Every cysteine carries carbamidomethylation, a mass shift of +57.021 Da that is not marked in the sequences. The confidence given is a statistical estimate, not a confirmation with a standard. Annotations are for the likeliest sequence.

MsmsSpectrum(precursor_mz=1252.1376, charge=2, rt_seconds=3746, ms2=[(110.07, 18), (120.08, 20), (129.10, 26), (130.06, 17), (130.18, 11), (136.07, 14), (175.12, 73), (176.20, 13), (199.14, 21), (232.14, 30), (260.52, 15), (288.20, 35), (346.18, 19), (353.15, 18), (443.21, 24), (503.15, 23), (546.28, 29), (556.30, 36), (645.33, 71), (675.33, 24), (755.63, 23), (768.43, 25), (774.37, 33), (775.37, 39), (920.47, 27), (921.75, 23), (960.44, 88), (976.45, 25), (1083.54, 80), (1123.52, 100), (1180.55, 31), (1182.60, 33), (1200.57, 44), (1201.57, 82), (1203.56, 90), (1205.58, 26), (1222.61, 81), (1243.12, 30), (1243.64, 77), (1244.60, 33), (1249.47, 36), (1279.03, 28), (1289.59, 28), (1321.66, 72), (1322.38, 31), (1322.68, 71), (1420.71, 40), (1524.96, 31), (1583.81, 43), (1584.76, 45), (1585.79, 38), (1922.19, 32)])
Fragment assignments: 175.12 y1; 288.20 y2; 546.28 y4; 675.33 y5; 976.45 y8; 1123.52 y9; 1222.61 y10; 1321.66 y11; 1420.71 y12; 1583.81 y13; 199.14 b2; 443.21 b4; 556.30 b5; 920.47 b8; 1083.54 b9; 1182.60 b10; 1205.58 y10-NH3; 1243.12 precursor-H2O^2; 1243.64 precursor-NH3^2; 110.07 imm(H); 120.08 imm(F); 136.07 imm(Y)
Candidates:
- VVEDLINHYVVVFSVDEEELR (99%)
Modified residues: none
Chemical formula: C113H175N27O37
Theoretical neutral mass: 2502.2642 Da
From protein: Arf-GAP with Rho-GAP domain, ANK repeat and PH domain-containing protein 1 (ARAP1, Q96P48)
Protein positions: 1127-1147
Organism: Homo sapiens
Observed mass: 2502.261 Da
Order taken from the database: E3-D4, I6-H8, S14-D16

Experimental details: Taxon: Homo sapiens. The peptides come from proteins digested with trypsin. Note that fragmentation was by HCD.